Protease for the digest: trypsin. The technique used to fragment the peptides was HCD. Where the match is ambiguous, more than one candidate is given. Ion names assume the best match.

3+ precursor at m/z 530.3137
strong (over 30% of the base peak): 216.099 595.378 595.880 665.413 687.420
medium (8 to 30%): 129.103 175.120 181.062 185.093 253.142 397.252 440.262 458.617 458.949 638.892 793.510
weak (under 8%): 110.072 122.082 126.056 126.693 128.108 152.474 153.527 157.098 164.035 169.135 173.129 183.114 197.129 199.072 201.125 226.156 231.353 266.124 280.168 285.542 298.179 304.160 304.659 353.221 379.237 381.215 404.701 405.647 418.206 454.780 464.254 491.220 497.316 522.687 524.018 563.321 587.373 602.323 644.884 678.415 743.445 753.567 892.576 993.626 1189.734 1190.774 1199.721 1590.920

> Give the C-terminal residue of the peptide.
Arginine [R].

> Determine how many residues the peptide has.
15 residues long.

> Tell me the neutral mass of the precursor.
1587.919 Da, found by subtracting 1.00728 from the m/z and multiplying the difference by 3.

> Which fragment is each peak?
175.120 is y1, 440.262 is y4, 665.413 is y6, 793.510 is y7, 892.576 is y8, 993.626 is y9, 497.316 is y9++, 595.378 is y11++, 638.892 is y12++, 687.420 is y13++, 458.617 is y13+++, 216.099 is b2, 678.415 is y13-H2O++, 199.072 is b2-NH3, 157.098 is int. PS-CO, 169.135 is int. PV-CO, 173.129 is int. VT-CO, 183.114 is int. VT-H2O, 185.093 is int. PS, 197.129 is int. PV, 201.125 is int. VT, 226.156 is int. KP, 280.168 is int. PVT-H2O, 298.179 is int. PVT, 381.215 is int. PSPV, 458.949 is y13+++ isotope, 595.880 is y11++ isotope

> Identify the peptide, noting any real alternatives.
SQPSPVTVKPKPPAR
Probability correct: 99%